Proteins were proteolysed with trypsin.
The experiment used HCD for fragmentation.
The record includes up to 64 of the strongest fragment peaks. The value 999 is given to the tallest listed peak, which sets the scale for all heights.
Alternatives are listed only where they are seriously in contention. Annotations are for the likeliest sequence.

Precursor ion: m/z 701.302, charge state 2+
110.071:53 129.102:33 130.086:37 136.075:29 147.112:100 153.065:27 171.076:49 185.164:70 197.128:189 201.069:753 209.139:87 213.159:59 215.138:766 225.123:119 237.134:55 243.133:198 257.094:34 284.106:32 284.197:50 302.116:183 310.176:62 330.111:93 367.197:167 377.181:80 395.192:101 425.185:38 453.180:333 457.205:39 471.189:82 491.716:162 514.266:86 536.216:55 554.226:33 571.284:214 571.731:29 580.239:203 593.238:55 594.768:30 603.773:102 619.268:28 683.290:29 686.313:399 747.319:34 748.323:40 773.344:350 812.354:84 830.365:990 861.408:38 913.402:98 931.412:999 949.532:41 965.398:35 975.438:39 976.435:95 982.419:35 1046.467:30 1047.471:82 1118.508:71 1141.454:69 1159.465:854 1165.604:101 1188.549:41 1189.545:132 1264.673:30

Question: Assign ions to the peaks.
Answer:
129.102,y1-H2O
130.086,y1-NH3
136.075,imm(Y)
147.112,y1
215.138,a2
225.123,b2-H2O
243.133,b2
302.116,C(+125.05)T-CO internal
310.176,y2
330.111,C(+125.05)T internal
367.197,y3
453.180,b3-H2O
457.205,y9-H2O^2+
471.189,b3
514.266,y4
554.226,b4-H2O
571.284,y5
571.731,y10-NH3^2+
580.239,y10^2+
686.313,y6
773.344,y7
812.354,y8-H2O
830.365,y8
913.402,y9-H2O
931.412,y9
1141.454,y10-H2O
1159.465,y10

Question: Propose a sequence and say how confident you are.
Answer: ELC(+125.05)TGSN(+0.98)GFGYK (prob. 99%)

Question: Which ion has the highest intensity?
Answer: The peak at m/z 931.412 is y9: the last 9 residues (TGSNGFGYK), charge 1+.

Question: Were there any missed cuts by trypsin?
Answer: No site was missed.

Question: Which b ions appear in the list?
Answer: b2 and b3.

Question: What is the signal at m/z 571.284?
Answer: The peak at m/z 571.284 is assigned to y5, which represents the last 5 residues (GFGYK), charge 1+.